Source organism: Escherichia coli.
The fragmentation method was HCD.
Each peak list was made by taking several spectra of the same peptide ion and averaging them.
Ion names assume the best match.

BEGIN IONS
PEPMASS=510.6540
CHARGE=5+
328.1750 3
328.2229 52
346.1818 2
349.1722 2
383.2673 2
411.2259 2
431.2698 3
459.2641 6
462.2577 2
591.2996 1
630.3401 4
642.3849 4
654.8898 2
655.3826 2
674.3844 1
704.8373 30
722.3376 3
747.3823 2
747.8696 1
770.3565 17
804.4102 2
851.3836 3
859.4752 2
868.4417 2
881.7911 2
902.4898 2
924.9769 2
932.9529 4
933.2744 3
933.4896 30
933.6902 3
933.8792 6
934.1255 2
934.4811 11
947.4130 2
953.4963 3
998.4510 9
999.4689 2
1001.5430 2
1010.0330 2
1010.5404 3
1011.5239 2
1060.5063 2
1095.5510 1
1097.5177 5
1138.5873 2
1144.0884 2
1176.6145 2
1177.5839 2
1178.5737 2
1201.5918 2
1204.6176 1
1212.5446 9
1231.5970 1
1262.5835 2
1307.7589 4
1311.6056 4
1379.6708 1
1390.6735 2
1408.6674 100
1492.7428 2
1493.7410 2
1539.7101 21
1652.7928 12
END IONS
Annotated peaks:
ion	m/z
y(3)	349.1722
y(4)	462.2577
y(5)	591.2996
y(6)	722.3376
y(7)	851.3836
y(8)	998.4510
y(9)	1097.5177
y(10)	1212.5446
y(11)	1311.6056
y(12)	1408.6674
y(12)²⁺	704.8373
y(13)	1539.7101
y(13)²⁺	770.3565
y(14)	1652.7928
b(8)	1010.5404
b(3)-CH4SO	328.1750
int. TII	328.2229
int. PVDV	411.2259
int. TIIM	459.2641
y(8)+i	999.4689
Peptide call: M(ox)LMYKTIIMPVDVFEMELSDK
P(correct): 65%
Also possible: MLM(ox)YKTIIMPVDVFEMELSDK, probability 35%
Localization is not certain.